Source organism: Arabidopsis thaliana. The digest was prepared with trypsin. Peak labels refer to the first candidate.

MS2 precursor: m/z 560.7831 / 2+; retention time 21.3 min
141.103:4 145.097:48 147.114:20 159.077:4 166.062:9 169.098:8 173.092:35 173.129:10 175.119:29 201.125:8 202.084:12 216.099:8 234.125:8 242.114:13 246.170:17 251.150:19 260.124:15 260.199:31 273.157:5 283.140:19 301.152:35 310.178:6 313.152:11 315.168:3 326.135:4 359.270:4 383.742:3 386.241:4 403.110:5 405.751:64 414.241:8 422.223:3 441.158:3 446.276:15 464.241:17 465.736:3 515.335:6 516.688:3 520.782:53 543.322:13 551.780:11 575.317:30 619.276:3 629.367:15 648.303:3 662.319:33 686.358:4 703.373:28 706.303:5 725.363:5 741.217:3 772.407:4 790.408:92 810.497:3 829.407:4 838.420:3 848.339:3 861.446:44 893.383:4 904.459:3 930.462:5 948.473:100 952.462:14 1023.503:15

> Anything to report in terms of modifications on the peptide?
None to report.

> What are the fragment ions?
y1 +R (175.119), y4 +TVA (446.276), y5 +E (575.317), y6 +Q (703.373), y7 +S (790.408), y8 +A (861.446), y9 +S (948.473), b2 +TA (173.092), b3 +S (260.124), y6-NH3 (686.358), y7-H2O (772.407), y8-H2O++ (422.223), y9-H2O (930.462), y9-H2O++ (465.736), b3-H2O (242.114), b4-H2O (313.152), a2 (145.097), p-H2O++ (551.780), internal-AS (159.077), internal-TV-CO (173.129), internal-TV (201.125), internal-SQ (216.099)

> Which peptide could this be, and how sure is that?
{"TASASQETVAR": "99%"}

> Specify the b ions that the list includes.
b2 and b3.

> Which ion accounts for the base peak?
Assignment for m/z 948.473: y9, i.e. the last 9 residues (SASQETVAR), charge 1+.